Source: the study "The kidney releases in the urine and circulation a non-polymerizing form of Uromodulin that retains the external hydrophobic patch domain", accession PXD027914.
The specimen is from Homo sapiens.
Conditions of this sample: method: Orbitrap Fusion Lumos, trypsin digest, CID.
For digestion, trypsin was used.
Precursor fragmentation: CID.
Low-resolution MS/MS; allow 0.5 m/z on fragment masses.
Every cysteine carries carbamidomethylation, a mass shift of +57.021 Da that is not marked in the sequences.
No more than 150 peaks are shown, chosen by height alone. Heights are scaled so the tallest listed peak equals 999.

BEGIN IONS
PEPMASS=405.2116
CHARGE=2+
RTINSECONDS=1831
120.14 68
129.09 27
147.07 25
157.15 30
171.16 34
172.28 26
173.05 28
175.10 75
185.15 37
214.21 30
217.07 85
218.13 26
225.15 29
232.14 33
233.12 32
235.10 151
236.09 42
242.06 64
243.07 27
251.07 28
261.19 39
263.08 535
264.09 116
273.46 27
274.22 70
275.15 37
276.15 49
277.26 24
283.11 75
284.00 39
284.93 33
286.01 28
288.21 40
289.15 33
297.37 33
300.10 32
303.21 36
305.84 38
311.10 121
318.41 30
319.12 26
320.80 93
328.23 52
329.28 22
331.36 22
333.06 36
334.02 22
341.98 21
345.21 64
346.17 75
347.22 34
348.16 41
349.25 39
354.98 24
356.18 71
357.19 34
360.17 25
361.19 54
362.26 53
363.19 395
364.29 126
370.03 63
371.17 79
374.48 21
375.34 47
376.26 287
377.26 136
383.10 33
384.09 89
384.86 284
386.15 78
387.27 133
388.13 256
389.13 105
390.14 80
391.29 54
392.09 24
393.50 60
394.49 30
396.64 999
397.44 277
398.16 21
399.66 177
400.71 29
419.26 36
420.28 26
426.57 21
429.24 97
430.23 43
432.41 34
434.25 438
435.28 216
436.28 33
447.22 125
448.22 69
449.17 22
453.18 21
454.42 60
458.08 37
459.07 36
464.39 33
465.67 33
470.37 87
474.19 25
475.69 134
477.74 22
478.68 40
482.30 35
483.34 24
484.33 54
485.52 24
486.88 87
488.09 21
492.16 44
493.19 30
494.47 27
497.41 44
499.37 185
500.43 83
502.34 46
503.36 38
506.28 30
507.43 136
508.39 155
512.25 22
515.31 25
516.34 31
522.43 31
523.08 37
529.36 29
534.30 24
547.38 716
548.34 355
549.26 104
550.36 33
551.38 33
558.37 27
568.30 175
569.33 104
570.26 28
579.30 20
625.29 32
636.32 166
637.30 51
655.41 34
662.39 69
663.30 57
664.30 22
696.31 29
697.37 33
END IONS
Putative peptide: FDLASTR, probability 99%
PTMs: none | Elemental formula: C35H56N10O12 | Calculated mass: 808.4079 Da | Share of listed intensity explained: 34% | Bonds covered: 6 of 6 | Observed mass: 808.409 Da | Termini: one end was not made by the enzyme
Peak annotations: 175.10 -> y1, 235.10 -> a2, 263.08 -> b2, 276.15 -> y2, 348.16 -> a3, 363.19 -> y3, 364.29 -> y3+i, 376.26 -> b3, 396.64 -> prec-H2O^2, 429.24 -> b4-H2O, 434.25 -> y4, 447.22 -> b4, 534.30 -> b5, 547.38 -> y5, 662.39 -> y6